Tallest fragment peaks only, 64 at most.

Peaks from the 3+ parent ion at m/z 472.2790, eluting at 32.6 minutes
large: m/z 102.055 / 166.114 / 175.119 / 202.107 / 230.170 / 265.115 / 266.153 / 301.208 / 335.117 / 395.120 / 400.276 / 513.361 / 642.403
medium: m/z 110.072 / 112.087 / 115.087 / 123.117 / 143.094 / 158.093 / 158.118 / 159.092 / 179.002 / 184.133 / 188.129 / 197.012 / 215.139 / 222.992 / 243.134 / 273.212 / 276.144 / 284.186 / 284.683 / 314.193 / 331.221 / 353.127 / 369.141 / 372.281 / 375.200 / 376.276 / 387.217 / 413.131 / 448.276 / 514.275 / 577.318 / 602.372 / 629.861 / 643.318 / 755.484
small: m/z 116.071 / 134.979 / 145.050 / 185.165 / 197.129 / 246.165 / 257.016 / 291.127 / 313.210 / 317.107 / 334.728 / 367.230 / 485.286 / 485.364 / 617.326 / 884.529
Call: [TMT6plex]-AVLELEAERR
Conf.: 99%
Modifications: a TMT 6/10/11-plex tag on the N-terminus; Chemical formula: C58[13C]4H108N17[15N]O19; Theoretical neutral mass: 1413.8143 Da; Intensity explained: 51%; Neutral mass: 1413.815 Da
Explained peaks: {"102.06": "Imm-E", "112.09": "Imm-R-NH3", "158.09": "y1-NH3+", "166.11": "y2++", "175.12": "y1+", "215.14": "LE-CO internal", "230.17": "tag ion", "243.13": "LE internal", "266.15": "y4++", "273.21": "a1+", "301.21": "b1+", "313.21": "y2-H2O+", "314.19": "y2-NH3+", "331.22": "y2+", "372.28": "a2+", "387.22": "y6++", "400.28": "b2+", "485.36": "a3+", "513.36": "b3+", "514.28": "y4-NH3+", "642.40": "b4+", "643.32": "y5-NH3+", "755.48": "b5+", "884.53": "b6+"}

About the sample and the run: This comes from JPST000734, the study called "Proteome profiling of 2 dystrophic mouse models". Origin (species): Mus musculus. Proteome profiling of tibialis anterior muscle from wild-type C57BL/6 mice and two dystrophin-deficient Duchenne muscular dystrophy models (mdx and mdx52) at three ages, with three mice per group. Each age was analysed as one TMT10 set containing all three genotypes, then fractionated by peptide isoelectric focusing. Conditions of this sample: strain: C57BL/6 background; material: tibialis anterior muscle; health: mixed: healthy and Duchenne muscular dystrophy models; time: 16 weeks of age; multiplexed genotypes: wild type, mdx, mdx52 (3 mice each); fraction: IEF fraction 69. Proteins were digested with trypsin. Fragmentation was carried out by HCD, with Q Exactive as the instrument.